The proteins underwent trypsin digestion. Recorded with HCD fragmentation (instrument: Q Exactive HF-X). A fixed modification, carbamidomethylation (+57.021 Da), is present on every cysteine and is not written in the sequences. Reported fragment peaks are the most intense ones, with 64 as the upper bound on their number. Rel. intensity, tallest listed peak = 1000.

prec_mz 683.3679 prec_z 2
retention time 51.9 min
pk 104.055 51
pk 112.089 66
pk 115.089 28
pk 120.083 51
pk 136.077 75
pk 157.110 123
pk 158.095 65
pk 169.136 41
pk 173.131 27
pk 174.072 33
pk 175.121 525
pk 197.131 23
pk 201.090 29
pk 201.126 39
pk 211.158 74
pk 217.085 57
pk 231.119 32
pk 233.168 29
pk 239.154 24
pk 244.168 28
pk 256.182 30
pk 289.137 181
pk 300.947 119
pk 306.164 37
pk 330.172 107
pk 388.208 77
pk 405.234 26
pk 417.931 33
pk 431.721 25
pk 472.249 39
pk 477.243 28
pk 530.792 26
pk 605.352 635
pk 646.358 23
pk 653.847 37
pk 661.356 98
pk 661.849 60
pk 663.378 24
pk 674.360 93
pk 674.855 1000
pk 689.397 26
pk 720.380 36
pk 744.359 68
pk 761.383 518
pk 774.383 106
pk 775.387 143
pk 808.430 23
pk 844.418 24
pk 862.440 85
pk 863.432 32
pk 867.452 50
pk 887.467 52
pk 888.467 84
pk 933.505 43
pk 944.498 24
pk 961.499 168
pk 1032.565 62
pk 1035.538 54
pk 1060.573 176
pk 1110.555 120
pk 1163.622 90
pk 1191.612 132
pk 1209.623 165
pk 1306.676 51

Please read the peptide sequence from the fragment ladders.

For precursor m/z 683.3679 and charge 2+: neutral mass 1364.721 Da.

The y ions, taken from the C-terminus, build up from water plus a proton (19.018):
y1 175.121: +156.103 = R
y2 306.164: +131.043 = M
y3 405.234: +99.070 = V
y5 605.352: +200.118 = possibly L/I + S, or T + V
y6 720.380: +115.028 = D
y7 867.452: +147.072 = F
y9 1110.555: +243.103 = possibly D + K, or D + Q, or E + N, or G + W
y10 1209.623: +99.068 = V
What remains between the final y ion and the whole peptide (MH+)? 156.11 = R

Reading from the N-terminal end, the b series starts at a proton (1.007):
b2 256.182: +255.175 = possibly R + V
b 646.358: +390.176 = an unassigned stretch
b 761.383: +115.025 = D
b 862.440: +101.057 = T
b 961.499: +99.059 = V
b 1060.573: +99.074 = V
b 1191.612: +131.039 = M
Gap from the last b ion to MH+ - H2O: 156.11 = R

That gives RV(243.103 Da)FDTVVMR; these steps do not settle the rest.

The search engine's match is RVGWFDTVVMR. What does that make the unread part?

243.103 = GW (calculated 243.101)
Calculated mass 1364.702 Da; observed 1364.721 Da.

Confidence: secure, 99%
Matched peaks: {"104.055": "immonium M", "112.089": "immonium R-NH3", "120.083": "immonium F", "157.110": "y1-H2O", "158.095": "y1-NH3", "173.131": "int(TV-CO)", "175.121": "y1", "201.126": "int(TV)", "231.119": "int(VM)", "239.154": "b2-NH3", "256.182": "b2", "289.137": "y2-NH3", "306.164": "y2", "388.208": "y3-NH3", "405.234": "y3", "431.721": "b7++", "472.249": "b8-H2O++", "530.792": "b9++", "605.352": "y5", "646.358": "b5", "674.360": "prec-H2O++", "674.855": "prec-NH3++", "720.380": "y6", "744.359": "b6-NH3", "761.383": "b6", "844.418": "b7-H2O", "862.440": "b7", "867.452": "y7", "933.505": "a8", "961.499": "b8", "1060.573": "b9", "1110.555": "y9", "1163.622": "a10", "1191.612": "b10", "1209.623": "y10"}
Probable co-eluting peptide: TDLFIGENALDR (2+, m/z 682.35): b2 217.085, b3 330.172, b4 477.243, y7 774.383, y8 887.467